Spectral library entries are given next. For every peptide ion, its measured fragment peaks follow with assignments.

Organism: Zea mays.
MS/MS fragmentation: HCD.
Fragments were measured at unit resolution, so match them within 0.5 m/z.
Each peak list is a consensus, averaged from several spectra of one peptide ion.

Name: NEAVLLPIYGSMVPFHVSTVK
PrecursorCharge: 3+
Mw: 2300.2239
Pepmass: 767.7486
ms2:
  157.13: 4
  199.18: 14
  216.17: 21  # a2+
  244.12: 71  # b2+
  298.13: 15  # b3-NH3+
  315.20: 75  # b3+
  355.23: 2
  411.27: 8  # y11+++
  414.27: 27  # b4+
  431.30: 6
  459.38: 3
  499.38: 3  # a5+
  538.36: 4
  573.41: 4
  616.44: 2  # y11++
  631.39: 10
  640.47: 7  # b6+
  670.49: 11  # y6+
  700.56: 3
  720.51: 4  # b7-NH3+
  727.53: 3
  748.45: 15
  749.50: 6
  750.50: 9
  831.71: 62  # y15++
  832.60: 9
  850.57: 2  # b8+
  861.51: 4
  914.60: 100  # y8+
  915.58: 38  # y8+ M+1
  916.58: 9
  1013.66: 22  # y9+ or b9+
  1014.64: 9
  1144.71: 13  # y10+
  1145.70: 5  # y10+ M+1
  1146.69: 2
  1231.75: 13  # y11+
  1288.75: 38  # y12+ or b12+
  1289.72: 19
  1290.73: 6
  1305.71: 3
  1451.83: 38  # y13+
  1452.84: 23  # y13+ M+1
  1453.88: 7
  1564.89: 5  # y14+
  1661.97: 18  # y15+
  1662.96: 13  # y15+ M+1
  1664.00: 4
Est. probability: 0.99